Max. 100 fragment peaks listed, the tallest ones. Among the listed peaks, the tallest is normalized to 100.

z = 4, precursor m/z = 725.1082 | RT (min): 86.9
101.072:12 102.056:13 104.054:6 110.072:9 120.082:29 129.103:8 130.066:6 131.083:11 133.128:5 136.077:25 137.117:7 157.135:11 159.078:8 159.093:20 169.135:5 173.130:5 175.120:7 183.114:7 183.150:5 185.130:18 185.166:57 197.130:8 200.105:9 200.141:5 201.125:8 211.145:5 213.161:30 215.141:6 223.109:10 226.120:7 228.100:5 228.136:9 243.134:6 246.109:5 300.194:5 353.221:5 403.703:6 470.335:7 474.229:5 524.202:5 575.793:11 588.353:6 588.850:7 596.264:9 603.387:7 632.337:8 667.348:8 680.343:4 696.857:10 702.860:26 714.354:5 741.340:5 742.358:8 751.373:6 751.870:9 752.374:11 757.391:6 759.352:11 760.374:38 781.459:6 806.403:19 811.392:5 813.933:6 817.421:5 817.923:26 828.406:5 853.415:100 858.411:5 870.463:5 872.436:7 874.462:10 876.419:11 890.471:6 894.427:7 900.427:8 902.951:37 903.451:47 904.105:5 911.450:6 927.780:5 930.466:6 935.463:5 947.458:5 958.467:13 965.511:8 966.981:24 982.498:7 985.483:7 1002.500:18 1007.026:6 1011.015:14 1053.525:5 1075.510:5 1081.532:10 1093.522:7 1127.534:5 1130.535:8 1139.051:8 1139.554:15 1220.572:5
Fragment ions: 175.120 (y1) | 596.264 (y4) | 806.403 (y6) | 403.703 (y6 2+) | 667.348 (y10 2+) | 702.860 (y11 2+) | 760.374 (y12 2+) | 853.415 (y13 2+) | 902.951 (y14 2+) | 966.981 (y15 2+) | 1002.500 (y16 2+) | 1081.532 (y18 2+) | 1139.051 (y19 2+) | 213.161 (b2) | 300.194 (b3) | 894.427 (b9) | 1093.522 (b11) | 751.373 (y12-H2O 2+) | 958.467 (y15-NH3 2+) | 1130.535 (y19-NH3 2+) | 353.221 (b4-H2O) | 876.419 (b9-H2O) | 947.458 (b10-H2O) | 1075.510 (b11-H2O) | 185.166 (a2) | 131.083 (int(SA-CO)) | 157.135 (int(AL-CO)) | 159.078 (int(SA)) | 183.150 (int(PL-CO)) | 185.130 (int(AL)) | 200.105 (int(AQ)) | 200.141 (int(QV-CO)) | 211.145 (int(PL)) | 228.100 (int(SAS-H2O)) | 228.136 (int(QV)) | 246.109 (int(SAS)) | 101.072 (Imm-Q) | 102.056 (Imm-E) | 120.082 (Imm-F) | 136.077 (Imm-Y) | 159.093 (Imm-W) | 751.870 (y12-H2O 2+ isotope) | 752.374 (y12-H2O 2+ 2nd isotope) | 903.451 (y14 2+ isotope) | 1139.554 (y19 2+ isotope)
Suggested sequence: LVSASYDGTAQVWDALREEPLC[Carbamidomethyl]NFR
Match confidence: confident, 99%
PTMs: carbamidomethylation on C22
Chemical formula: C127H193N35O41S
Calculated mass: 2896.3814 Da
Mass error: +7.7 ppm
Cleavages seen: 14 of 24
Source protein: Gem-associated protein 5 (GEMIN5, Q8TEQ6)
Location: 655-679
Measured neutral mass: 2896.404 Da
Residues the ladder does not order: L1-V2, A4-Y6, G8-T9, L16-E19, P20-L21, C22-F24

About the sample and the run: The biological source of the sample is Homo sapiens. The sample: extract: whole proteome; method: triplex SILAC (light/medium/heavy), basic reversed-phase fractionation, Q Exactive; silac mix: light DMSO, medium lenalidomide 1 uM, heavy lenalidomide 10 uM; fraction: 19. Proteins were proteolysed with trypsin. Fragmentation type: HCD.